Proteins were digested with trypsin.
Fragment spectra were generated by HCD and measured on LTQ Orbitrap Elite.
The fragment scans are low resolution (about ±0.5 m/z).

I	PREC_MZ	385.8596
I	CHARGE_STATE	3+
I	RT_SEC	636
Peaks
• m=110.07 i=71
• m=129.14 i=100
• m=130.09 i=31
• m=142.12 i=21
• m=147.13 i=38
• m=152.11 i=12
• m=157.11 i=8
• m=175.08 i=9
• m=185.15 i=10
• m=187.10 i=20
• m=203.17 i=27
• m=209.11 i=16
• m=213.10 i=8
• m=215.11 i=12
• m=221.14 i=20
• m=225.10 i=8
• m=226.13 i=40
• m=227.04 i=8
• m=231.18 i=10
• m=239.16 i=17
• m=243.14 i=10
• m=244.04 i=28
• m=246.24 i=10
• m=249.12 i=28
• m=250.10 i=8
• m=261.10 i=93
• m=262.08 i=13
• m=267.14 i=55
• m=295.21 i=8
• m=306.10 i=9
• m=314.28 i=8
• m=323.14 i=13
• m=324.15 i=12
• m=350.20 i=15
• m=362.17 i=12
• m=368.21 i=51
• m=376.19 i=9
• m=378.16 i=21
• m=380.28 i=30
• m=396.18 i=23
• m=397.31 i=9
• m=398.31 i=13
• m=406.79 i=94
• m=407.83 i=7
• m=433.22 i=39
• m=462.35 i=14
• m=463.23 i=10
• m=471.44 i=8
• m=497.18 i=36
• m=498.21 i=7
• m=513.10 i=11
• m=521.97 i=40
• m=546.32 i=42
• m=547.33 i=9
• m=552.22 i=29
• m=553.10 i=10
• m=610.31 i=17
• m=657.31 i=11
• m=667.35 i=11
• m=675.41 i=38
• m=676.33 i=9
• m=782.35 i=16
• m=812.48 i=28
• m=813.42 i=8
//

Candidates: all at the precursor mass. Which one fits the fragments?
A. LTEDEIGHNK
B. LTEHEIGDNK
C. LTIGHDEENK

B, LTEHEIGDNK. b and y ions matched to peaks: 8 for A, 14 for B and 6 for C.

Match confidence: firm
Explained peaks: 110.07 (immonium H); 129.14 (y1-H2O); 147.13 (y1); 187.10 (a2); 215.11 (b2); 243.14 (y2-H2O); 261.10 (y2); 362.17 (b6 2+); 376.19 (y3); 406.79 (y7 2+); 433.22 (y4); 471.44 (y8 2+); 521.97 (y9 2+); 546.32 (y5); 547.33 (y5 M+1); 610.31 (b5); 675.41 (y6); 676.33 (y6 M+1); 812.48 (y7); 813.42 (y7 M+1)